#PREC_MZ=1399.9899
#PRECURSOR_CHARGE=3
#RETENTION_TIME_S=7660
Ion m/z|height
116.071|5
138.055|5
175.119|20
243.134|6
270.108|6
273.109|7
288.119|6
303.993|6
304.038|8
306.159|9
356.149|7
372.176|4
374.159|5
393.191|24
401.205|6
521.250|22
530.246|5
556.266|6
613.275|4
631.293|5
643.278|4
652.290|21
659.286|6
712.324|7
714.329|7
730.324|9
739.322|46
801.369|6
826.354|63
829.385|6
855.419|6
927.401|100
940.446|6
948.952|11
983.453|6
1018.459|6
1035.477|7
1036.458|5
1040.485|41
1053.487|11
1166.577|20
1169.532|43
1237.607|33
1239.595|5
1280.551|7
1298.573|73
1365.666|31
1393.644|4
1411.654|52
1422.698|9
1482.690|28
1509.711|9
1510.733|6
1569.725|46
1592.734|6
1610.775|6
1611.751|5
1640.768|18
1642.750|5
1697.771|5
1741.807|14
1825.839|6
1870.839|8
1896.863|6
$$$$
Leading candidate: ASELEEAVSH(ox)LAQGSTSQASSLEQTASAIEEITSSMQSMR
Reliability: 99%
Mods: oxidation on H10
Elemental formula: C169H281N49O71S2
Monoisotopic mass: 4196.9325 Da
Precursor error: +3.7 ppm
Matched intensity: 70%
Cleavages seen: 21 of 39
Peaks accounted for: 175.119 = y1 +R | 306.159 = y2 +M | 393.191 = y3 +S | 521.250 = y4 +Q | 652.290 = y5 +M | 739.322 = y6 +S | 826.354 = y7 +S | 927.401 = y8 +T | 1040.485 = y9 +I | 1169.532 = y10 +E | 1298.573 = y11 +E | 1411.654 = y12 +I | 1482.690 = y13 +A | 1569.725 = y14 +S | 1640.768 = y15 +A | 1741.807 = y16 +T | 288.119 = b3 +ASE | 401.205 = b4 +L | 530.246 = b5 +E | 659.286 = b6 +E | 730.324 = b7 +A | 1280.551 = y11-H2O | 1393.644 = y12-H2O | 1825.839 = y35-H2O 2+ | 270.108 = b3-H2O | 631.293 = a6 | 243.134 = int EL | 372.176 = int ELE

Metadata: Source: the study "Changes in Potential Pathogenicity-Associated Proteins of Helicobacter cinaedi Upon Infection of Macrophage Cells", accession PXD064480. Sample source (organism): Helicobacter cinaedi CCUG 18818 = ATCC BAA-847. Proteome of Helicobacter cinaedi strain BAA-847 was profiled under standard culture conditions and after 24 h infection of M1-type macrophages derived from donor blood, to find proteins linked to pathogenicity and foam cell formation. Conditions of this sample: strain: ATCC BAA-847. Proteins were digested with trypsin. Run on Q Exactive HF.